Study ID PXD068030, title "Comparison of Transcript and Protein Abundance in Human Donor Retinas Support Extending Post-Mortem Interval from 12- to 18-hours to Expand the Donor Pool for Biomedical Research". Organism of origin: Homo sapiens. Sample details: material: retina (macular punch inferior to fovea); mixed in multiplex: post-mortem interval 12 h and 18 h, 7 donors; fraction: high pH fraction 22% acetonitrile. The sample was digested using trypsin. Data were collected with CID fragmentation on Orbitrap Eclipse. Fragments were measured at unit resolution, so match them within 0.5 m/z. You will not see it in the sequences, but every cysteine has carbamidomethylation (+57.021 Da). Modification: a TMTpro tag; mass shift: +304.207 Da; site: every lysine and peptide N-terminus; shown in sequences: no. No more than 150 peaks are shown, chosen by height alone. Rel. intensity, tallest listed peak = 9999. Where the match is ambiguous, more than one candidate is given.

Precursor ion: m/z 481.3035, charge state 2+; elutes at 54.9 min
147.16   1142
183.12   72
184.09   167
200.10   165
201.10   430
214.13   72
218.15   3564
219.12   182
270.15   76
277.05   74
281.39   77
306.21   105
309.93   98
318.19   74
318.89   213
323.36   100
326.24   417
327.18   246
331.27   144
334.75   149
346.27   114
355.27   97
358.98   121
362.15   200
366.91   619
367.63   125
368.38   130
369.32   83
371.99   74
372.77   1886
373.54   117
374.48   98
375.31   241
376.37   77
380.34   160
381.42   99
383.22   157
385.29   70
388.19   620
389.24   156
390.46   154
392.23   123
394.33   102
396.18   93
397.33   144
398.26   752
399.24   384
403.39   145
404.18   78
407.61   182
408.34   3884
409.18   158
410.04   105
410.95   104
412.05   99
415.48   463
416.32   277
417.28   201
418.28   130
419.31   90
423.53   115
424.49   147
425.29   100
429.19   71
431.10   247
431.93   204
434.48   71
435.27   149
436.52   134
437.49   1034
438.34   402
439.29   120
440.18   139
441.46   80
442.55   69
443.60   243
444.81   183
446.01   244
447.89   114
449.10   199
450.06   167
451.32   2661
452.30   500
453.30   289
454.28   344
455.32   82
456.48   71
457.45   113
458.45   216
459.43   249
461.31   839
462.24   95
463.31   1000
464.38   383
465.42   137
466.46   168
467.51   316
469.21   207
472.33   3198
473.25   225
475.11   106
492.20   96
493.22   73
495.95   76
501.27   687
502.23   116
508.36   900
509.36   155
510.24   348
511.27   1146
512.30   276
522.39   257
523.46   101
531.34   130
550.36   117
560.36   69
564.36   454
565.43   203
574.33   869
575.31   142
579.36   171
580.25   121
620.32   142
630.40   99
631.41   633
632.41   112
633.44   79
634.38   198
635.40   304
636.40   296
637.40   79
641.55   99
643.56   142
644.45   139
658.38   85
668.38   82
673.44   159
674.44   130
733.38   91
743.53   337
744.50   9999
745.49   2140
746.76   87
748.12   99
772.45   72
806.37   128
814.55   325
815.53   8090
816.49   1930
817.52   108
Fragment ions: y1 +Q 147.16, y2 +A 218.15, y4 +GI 388.19, y5 +I 501.27, b2 +GV 461.31, b3 +I 574.33, b4 +G 631.41, b5 +I 744.50, b6 +A 815.53, y2-17 201.10, prec-18^2 472.33, y4+i 389.24, b2+i 462.24, y5+i 502.23, b3+i 575.31, b4+i 632.41, b5+i 745.49, b6+i 816.49
Possible peptides:
1. GVIGIAQ (prob. 99%)
Formula: C37[13C]7H77N9[15N]2O12 | Theoretical neutral mass: 960.5929 Da | Precursor mass error: -0.4 ppm | Share of listed intensity explained: 51% | Cleavages seen: 5 of 6 | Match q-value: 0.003 | Precursor neutral mass: 960.592 Da | Order taken from the database: G1-V2